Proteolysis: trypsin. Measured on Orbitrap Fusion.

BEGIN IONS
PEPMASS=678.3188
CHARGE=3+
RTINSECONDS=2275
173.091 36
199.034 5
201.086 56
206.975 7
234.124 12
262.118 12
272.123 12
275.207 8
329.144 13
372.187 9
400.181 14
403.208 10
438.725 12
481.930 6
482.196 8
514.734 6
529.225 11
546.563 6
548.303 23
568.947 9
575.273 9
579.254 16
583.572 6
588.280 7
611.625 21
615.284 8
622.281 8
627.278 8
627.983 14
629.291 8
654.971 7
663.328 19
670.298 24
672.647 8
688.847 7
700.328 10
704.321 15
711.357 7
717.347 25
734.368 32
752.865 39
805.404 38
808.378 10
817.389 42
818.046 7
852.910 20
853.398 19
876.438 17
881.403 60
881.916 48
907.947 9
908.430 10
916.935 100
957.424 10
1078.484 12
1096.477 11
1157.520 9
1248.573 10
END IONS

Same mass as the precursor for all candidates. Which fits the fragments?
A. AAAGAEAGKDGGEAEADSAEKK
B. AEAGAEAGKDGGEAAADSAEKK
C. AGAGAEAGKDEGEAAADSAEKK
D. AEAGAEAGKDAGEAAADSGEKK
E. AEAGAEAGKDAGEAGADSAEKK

Chosen: D (AEAGAEAGKDAGEAAADSGEKK). Matched b and y ions per candidate: 2 for A, 15 for B, 3 for C, 24 for D and 21 for E.

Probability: 99%
Peak assignments:
916.935 → y20²⁺
881.403 → y19²⁺
201.086 → b2
817.389 → y17²⁺
752.865 → y16²⁺
805.404 → y8
173.091 → a2
734.368 → y7
717.347 → y15²⁺
548.303 → y5
611.625 → y20³⁺
852.910 → y18²⁺
663.328 → y6
876.438 → y9
579.254 → b13²⁺
400.181 → b5
329.144 → b4
272.123 → b3
438.725 → y9²⁺
529.225 → b6
1248.573 → y13
908.430 → y20-NH3²⁺
403.208 → y8²⁺
808.378 → y17-H2O²⁺
1157.520 → b13
372.187 → a5
672.647 → precursor-NH3³⁺
275.207 → y2
688.847 → y14²⁺
514.734 → b12²⁺